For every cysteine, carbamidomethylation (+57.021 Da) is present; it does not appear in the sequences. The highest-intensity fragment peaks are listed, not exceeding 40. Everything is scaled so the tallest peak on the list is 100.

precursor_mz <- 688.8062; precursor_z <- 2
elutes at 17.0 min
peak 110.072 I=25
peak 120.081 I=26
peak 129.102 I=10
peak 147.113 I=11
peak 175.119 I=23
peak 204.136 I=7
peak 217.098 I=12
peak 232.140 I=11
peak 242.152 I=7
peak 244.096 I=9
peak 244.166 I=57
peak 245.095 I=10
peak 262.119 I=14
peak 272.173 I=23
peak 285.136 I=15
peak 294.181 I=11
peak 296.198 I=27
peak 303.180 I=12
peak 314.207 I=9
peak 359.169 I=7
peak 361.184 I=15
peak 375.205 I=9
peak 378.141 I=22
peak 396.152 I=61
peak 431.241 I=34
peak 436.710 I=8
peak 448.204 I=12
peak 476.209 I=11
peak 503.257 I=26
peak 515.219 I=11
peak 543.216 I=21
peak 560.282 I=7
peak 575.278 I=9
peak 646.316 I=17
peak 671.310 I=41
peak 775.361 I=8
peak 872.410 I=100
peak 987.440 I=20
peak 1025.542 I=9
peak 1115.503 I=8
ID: FNQDPEAVDEGR, confident
Chemical formula: C57H85N17O23 | Monoisotopic mass: 1375.6004 Da | Error: -1.9 ppm | Protein's organism: Bos taurus | Measured neutral mass: 1375.598 Da
Peak labels:
peak 110.072 I=25 [?]
peak 120.081 I=26 [immonium F]
peak 129.102 I=10 [?]
peak 147.113 I=11 [?]
peak 175.119 I=23 [y1]
peak 204.136 I=7 [?]
peak 217.098 I=12 [?]
peak 232.140 I=11 [y2]
peak 242.152 I=7 [?]
peak 244.096 I=9 [?]
peak 244.166 I=57 [?]
peak 245.095 I=10 [b2-NH3]
peak 262.119 I=14 [b2]
peak 272.173 I=23 [?]
peak 285.136 I=15 [?]
peak 294.181 I=11 [?]
peak 296.198 I=27 [?]
peak 303.180 I=12 [?]
peak 314.207 I=9 [?]
peak 359.169 I=7 [?]
peak 361.184 I=15 [y3]
peak 375.205 I=9 [?]
peak 378.141 I=22 [?]
peak 396.152 I=61 [?]
peak 431.241 I=34 [?]
peak 436.710 I=8 [y8^2]
peak 448.204 I=12 [?]
peak 476.209 I=11 [y4]
peak 503.257 I=26 [?]
peak 515.219 I=11 [?]
peak 543.216 I=21 [?]
peak 560.282 I=7 [?]
peak 575.278 I=9 [y5]
peak 646.316 I=17 [y6]
peak 671.310 I=41 [?]
peak 775.361 I=8 [y7]
peak 872.410 I=100 [y8]
peak 987.440 I=20 [y9]
peak 1025.542 I=9 [?]
peak 1115.503 I=8 [y10]

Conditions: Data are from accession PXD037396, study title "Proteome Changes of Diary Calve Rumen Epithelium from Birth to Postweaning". Species of origin: Bos taurus. The study follows how the rumen epithelium of dairy calves changes in protein make-up from birth to after weaning. Male Holstein calves were sampled at day 0, 30, 60 and 90 of age, five per age. Their rumen epithelium was profiled by label-free shotgun proteomics. The sample: strain: Holstein; material: rumen epithelium. The proteins underwent trypsin digestion. Spectra from Q Exactive HF, fragmentation method HCD.